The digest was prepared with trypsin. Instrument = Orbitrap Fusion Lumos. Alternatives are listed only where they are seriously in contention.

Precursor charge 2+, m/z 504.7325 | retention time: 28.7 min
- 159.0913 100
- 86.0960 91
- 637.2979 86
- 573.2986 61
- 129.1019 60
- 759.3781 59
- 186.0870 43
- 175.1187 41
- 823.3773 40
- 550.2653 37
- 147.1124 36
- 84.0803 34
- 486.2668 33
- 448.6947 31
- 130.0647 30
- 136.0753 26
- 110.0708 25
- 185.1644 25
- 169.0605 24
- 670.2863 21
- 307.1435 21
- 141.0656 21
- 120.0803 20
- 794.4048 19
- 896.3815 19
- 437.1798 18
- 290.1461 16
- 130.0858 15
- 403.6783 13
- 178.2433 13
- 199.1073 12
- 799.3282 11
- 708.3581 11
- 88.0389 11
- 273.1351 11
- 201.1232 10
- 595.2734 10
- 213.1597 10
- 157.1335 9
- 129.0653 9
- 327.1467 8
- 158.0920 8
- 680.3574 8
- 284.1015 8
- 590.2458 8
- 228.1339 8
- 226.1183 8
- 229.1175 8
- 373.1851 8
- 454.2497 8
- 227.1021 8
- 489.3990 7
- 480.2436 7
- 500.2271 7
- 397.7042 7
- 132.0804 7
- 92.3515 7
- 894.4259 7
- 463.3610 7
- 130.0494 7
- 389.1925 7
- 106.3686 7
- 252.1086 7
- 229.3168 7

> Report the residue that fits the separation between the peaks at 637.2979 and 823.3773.
Spacing 186.0794 -> tryptophan (W), residue mass 186.0793.

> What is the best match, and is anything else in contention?
ANWSLM[Oxidation]DR
Reliability: very strong, 99%

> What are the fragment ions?
86.0960 -> imm. L/I | 88.0389 -> imm. D | 158.0920 -> a2 | 159.0913 -> imm. W | 169.0605 -> b2-NH3 | 175.1187 -> y1 | 186.0870 -> b2 | 290.1461 -> y2 | 373.1851 -> y3-CH4SO | 403.6783 -> y6-NH3^2+ | 437.1798 -> y3 | 486.2668 -> y4-CH4SO | 550.2653 -> y4 | 573.2986 -> y5-CH4SO | 637.2979 -> y5 | 759.3781 -> y6-CH4SO | 823.3773 -> y6

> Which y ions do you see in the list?
y1, y2, y3, y4, y5 and y6.

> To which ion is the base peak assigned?
m/z 159.0913 corresponds to imm. W, i.e. the immonium ion of tryptophan.

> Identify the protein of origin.
SusC/RagA family protein (CTM58_09530, A0A2M8TWG0), residues 597 to 604; number of other genes with the same peptide: 11.